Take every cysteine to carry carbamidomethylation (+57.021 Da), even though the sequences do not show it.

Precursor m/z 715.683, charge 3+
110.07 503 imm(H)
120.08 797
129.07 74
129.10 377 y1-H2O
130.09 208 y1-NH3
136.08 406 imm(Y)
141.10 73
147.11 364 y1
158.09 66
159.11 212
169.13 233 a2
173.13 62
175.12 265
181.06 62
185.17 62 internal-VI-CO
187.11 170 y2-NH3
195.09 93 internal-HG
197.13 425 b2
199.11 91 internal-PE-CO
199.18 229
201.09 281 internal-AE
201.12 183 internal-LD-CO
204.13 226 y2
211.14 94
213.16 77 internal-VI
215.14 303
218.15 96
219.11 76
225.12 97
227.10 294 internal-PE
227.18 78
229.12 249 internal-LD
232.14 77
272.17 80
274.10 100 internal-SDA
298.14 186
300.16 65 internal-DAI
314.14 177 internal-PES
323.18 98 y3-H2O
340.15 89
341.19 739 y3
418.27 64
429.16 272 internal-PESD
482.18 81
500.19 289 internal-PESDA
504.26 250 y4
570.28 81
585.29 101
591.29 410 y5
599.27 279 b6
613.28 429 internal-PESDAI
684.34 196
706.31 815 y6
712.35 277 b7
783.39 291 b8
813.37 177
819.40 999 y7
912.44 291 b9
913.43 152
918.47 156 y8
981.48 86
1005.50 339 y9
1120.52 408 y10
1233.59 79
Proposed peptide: VPESDAIAELDSVIDSYHGK (prob. 99%)
Modified residues: none
Formula: C93H145N23O35
Explained intensity: 73%
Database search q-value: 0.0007

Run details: The study's record names Spodoptera frugiperda and Trichoplusia ni. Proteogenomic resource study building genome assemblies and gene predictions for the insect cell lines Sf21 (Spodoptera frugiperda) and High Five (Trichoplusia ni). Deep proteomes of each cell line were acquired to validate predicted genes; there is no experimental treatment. Experimental condition: strain: Sf21; material: cells; extract: tryptic peptides, high pH reversed-phase prefractionated; method: MaxQuant Andromeda peak list, HCD FTMS. Proteins were digested with trypsin. Note that fragments of known charge are reported as if singly charged.